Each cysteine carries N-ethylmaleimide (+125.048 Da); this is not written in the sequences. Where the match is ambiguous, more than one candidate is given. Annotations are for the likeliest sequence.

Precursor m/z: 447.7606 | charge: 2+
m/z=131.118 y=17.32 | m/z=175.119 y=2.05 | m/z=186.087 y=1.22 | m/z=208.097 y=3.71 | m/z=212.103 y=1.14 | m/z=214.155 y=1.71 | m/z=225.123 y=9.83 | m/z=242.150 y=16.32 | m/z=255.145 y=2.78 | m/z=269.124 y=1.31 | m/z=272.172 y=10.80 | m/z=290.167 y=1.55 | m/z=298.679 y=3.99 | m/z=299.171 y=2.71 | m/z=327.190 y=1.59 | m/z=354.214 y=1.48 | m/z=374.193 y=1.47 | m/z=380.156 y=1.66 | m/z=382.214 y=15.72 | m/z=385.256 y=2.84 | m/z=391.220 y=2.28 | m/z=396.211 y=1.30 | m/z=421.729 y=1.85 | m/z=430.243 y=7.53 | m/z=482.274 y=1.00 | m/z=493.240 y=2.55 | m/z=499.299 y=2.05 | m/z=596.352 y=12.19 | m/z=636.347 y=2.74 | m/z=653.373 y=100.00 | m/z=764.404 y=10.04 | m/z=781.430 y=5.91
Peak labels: y1 +R 175.12, y2 +P 272.17, y3 +L 385.26, y4 +N 499.30, y5 +P 596.35, y5^2+ 298.68, y6 +G 653.37, y6^2+ 327.19, y7 +Q 781.43, y7^2+ 391.22, b2 +LQ 242.15, b3 +G 299.17, y2-17 255.15, y4-17 482.27, y5-17^2+ 290.17, y6-17 636.35, y7-17 764.40, b2-17 225.12, b5-17 493.24, a2 214.16, internal QG 186.09, internal PN 212.10, internal GPN 269.12
Call: LQGPNLPR, almost certain, 99%
Modifications: none
Calculated monoisotopic mass: 893.5083 Da
Share of listed intensity explained: 79%
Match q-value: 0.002
Observed mass: 893.507 Da
Residues the ladder does not order: none

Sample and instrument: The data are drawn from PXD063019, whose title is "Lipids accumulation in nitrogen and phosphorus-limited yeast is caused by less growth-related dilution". Species in the dataset: Yarrowia lipolytica and Rhodotorula toruloides. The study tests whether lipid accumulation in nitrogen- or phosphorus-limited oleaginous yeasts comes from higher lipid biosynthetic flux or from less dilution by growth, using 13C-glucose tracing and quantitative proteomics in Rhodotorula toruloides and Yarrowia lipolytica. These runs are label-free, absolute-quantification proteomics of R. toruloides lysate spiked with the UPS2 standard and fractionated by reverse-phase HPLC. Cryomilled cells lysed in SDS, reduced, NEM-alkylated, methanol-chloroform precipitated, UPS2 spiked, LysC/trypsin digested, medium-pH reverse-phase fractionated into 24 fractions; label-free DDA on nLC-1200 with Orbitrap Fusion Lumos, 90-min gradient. Digestion of the proteins employed trypsin. The data were collected using HCD fragmentation.